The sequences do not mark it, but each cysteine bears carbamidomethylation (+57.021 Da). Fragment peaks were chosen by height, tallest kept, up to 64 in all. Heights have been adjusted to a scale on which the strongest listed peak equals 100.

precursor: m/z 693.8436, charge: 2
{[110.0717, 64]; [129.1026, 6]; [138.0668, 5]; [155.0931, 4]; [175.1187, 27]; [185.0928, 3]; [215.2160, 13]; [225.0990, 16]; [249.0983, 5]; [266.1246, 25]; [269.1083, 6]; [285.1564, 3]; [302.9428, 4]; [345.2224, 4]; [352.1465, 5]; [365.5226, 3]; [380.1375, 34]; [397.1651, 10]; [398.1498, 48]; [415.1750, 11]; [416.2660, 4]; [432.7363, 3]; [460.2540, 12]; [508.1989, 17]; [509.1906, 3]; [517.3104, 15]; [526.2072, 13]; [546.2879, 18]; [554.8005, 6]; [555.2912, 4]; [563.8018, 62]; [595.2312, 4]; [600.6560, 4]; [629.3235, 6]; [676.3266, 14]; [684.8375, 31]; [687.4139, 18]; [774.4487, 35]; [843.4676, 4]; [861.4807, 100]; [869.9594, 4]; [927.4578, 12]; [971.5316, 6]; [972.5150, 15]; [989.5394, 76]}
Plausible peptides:
1. EMHQSSGLTAAVR: 99%
Theoretical neutral mass: 1385.6721 Da
Mass error: +0.4 ppm
Share of listed intensity explained: 81%
Cleavages seen: 10 of 12
Taxon: Frankia alni
Precursor neutral mass: 1385.673 Da
Peaks accounted for:
861.4807  y9
989.5394  y10
110.0717  imm(H)
563.8018  y11++
398.1498  b3
774.4487  y8
380.1375  b3-H2O
684.8375  precursor-H2O++
175.1187  y1
266.1246  internal HQ
687.4139  y7
508.1989  b4-H2O
972.5150  y10-NH3
517.3104  y5
526.2072  b4
397.1651  internal MHQ
971.5316  y10-H2O
629.3235  y12++
554.8005  y11-H2O++
269.1083  internal MH
595.2312  b5-H2O
843.4676  y9-H2O
416.2660  y4
555.2912  y11-NH3++
345.2224  y3

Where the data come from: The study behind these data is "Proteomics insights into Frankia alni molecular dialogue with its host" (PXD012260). Sample origin: Frankia alni ACN14a. Sample conditions: strain: ACN14a. The peptides come from proteins digested with trypsin. Source instrument: Q Exactive.